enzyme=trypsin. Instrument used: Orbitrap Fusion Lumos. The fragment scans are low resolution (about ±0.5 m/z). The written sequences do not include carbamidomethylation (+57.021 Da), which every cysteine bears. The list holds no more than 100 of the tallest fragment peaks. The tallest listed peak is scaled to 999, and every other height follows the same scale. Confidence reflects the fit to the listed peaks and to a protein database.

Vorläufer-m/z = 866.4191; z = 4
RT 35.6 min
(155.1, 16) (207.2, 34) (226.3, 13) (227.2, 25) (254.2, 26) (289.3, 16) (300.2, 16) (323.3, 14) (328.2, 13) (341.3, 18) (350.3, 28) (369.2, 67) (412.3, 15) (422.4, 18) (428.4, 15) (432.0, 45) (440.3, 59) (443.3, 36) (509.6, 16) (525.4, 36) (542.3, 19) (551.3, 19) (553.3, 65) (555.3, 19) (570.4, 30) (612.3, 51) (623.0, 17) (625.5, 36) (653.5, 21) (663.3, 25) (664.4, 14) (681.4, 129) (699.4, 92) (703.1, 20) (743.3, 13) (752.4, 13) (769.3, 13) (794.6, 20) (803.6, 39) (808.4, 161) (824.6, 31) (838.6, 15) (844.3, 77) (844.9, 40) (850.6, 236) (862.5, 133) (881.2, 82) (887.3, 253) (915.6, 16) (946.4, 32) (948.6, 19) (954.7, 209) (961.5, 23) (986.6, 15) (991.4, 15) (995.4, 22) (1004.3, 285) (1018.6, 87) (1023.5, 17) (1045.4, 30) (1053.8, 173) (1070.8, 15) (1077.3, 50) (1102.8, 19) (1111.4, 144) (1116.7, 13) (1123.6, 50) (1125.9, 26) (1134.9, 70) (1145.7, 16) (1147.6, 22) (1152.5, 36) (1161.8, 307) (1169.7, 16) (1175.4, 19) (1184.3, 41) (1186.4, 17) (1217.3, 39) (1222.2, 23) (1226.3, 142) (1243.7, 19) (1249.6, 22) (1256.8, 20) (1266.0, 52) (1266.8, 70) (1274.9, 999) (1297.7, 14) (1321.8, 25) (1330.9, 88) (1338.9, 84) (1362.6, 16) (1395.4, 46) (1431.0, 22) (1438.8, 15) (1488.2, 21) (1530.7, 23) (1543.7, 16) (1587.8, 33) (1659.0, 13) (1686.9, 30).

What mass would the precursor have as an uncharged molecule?
3461.647 Da, i.e. (m/z − 1.00728) × 4.

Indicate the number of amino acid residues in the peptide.
Peptide length = 31 residues.

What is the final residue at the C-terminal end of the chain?
R, that is, arginine.

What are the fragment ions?
612.3: y5; 699.4: y6; 350.3: y6^2; 862.5: y7; 432.0: y7^2; 961.5: y8; 1018.6: y9; 1147.6: y10; 824.6: y14^2; 881.2: y15^2; 954.7: y16^2; 1004.3: y17^2; 1053.8: y18^2; 1111.4: y19^2; 1161.8: y20^2; 1226.3: y21^2; 1274.9: y22^2; 1338.9: y23^2; 1395.4: y24^2; 1431.0: y25^2; 1488.2: y26^2; 1587.8: b29^2; 681.4: y6-H2O; 1217.3: y21-H2O^2; 1123.6: b11-H2O; 207.2: a2

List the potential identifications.
AYPGVDALQPETDVVFLRENTEGVYSGHENR
Reliability: 99%

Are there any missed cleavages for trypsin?
1, after R18.

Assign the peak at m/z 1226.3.
m/z 1226.3, ion y21^2, the last 21 residues (ETDVVFLRENTEGVYSGHENR), charge 2+.

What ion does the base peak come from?
m/z 1274.9 is identified as y22^2, representing the last 22 residues (PETDVVFLRENTEGVYSGHENR), charge 2+.